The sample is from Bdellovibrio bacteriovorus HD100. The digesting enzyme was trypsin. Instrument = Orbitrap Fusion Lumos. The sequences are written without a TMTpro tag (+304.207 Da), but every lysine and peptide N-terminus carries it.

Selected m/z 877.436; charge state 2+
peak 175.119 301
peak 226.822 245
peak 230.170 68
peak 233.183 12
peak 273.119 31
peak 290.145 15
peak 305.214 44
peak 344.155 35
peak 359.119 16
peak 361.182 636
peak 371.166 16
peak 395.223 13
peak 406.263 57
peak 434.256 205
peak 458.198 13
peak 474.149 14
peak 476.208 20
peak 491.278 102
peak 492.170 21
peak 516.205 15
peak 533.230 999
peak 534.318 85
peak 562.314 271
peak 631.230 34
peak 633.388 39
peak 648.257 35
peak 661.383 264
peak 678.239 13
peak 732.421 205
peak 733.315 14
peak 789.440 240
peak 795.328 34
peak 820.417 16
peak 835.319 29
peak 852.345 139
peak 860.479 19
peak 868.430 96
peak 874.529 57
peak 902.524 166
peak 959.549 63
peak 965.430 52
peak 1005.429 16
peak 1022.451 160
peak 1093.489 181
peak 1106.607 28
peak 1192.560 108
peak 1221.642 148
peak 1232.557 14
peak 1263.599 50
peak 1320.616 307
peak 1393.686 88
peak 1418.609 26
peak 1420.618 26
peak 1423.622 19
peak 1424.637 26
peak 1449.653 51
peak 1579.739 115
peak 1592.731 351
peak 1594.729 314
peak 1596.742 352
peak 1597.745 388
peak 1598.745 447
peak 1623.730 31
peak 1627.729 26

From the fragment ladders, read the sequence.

Given a precursor m/z of 877.436 and a charge of 2+, the neutral mass equals 1752.857 Da.

From a start of water plus a proton (19.018), the y ions read from the C-terminal end:
y1 175.119: +156.101 = R
y2 290.145: +115.026 = D
y3 361.182: +71.037 = A
y4 476.208: +115.026 = D
y5 533.230: +57.022 = G
y6 648.257: +115.027 = D
y7 795.328: +147.071 = F
y8 852.345: +57.017 = G
y9 965.430: +113.085 = L/I
y10 1022.451: +57.021 = G
y11 1093.489: +71.038 = A
y12 1192.560: +99.071 = V
y13 1263.599: +71.039 = A
y14 1320.616: +57.017 = G
Intact peptide (MH+) less the final y ion: 433.25 = E with the terminal +304.21

b series, N-terminal end first, starting from the mass of a proton (1.007):
b1 434.256: +433.249 = E with the terminal +304.21
b2 491.278: +57.022 = G
b3 562.314: +71.036 = A
b4 661.383: +99.069 = V
b5 732.421: +71.038 = A
b6 789.440: +57.019 = G
b7 902.524: +113.084 = L/I
b8 959.549: +57.025 = G
b9 1106.607: +147.058 = F
b10 1221.642: +115.035 = D
b12 1393.686: +172.044 = a gap that may be D + G (this step gives no order)
b14 1579.739: +186.053 = a gap that may be A + D, or E + G (this step gives no order)
The whole peptide (MH+ - H2O) lies 156.12 above the last b ion, matching R

It matches EGAVAGIGFDGDADR, which is 1752.860 Da by calculation. Telling L from I takes more than these masses.

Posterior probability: 99%
Peaks accounted for: 175.12 [y1 +R] | 290.15 [y2 +D] | 361.18 [y3 +A] | 476.21 [y4 +D] | 533.23 [y5 +G] | 648.26 [y6 +D] | 795.33 [y7 +F] | 852.35 [y8 +G] | 965.43 [y9 +I] | 1022.45 [y10 +G] | 1093.49 [y11 +A] | 1192.56 [y12 +V] | 1263.60 [y13 +A] | 1320.62 [y14 +G] | 434.26 [b1 +E] | 491.28 [b2 +G] | 562.31 [b3 +A] | 661.38 [b4 +V] | 732.42 [b5 +A] | 789.44 [b6 +G] | 902.52 [b7 +I] | 959.55 [b8 +G] | 1106.61 [b9 +F] | 1221.64 [b10 +D] | 1393.69 [b12 +GD] | 1579.74 [b14 +AD] | 273.12 [y2-17] | 344.16 [y3-17] | 458.20 [y4-18] | 516.21 [y5-17] | 631.23 [y6-17] | 835.32 [y8-17] | 1005.43 [y10-17] | 406.26 [a1] | 534.32 [a3] | 633.39 [a4] | 874.53 [a7] | 868.43 [parent-18^2] | 359.12 [internal DGDA] | 305.21 [intact tag]